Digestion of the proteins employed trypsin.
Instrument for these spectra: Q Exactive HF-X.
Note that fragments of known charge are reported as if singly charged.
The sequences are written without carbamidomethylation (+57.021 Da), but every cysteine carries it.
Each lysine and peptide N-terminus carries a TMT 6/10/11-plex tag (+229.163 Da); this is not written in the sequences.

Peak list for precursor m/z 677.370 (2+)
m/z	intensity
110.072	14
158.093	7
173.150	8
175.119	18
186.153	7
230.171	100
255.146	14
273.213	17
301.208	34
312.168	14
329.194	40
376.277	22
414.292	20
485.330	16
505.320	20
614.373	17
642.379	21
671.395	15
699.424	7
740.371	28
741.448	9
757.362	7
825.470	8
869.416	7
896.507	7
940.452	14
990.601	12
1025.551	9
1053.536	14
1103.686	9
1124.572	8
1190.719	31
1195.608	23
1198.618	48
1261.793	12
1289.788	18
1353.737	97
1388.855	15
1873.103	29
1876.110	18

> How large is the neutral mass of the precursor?
In daltons, 1352.725, from (m/z − 1.00728) × 2.

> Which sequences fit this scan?
ALAEGPGAEGPR
Confidence: 99%
Other candidates: nothing close

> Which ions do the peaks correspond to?
158.09 y1-NH3 | 175.12 y1 | 230.17 whole tag | 255.15 y2-NH3 | 273.21 a1 | 301.21 b1 | 312.17 y3-NH3 | 329.19 y3 | 414.29 b2 | 485.33 b3 | 614.37 b4 | 671.40 b5 | 740.37 y8 | 825.47 b7 | 869.42 y9 | 896.51 b8 | 940.45 y10 | 1025.55 b9 | 1053.54 y11 | 1353.74 precursor

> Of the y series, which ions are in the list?
y1, y3, y8, y9, y10 and y11.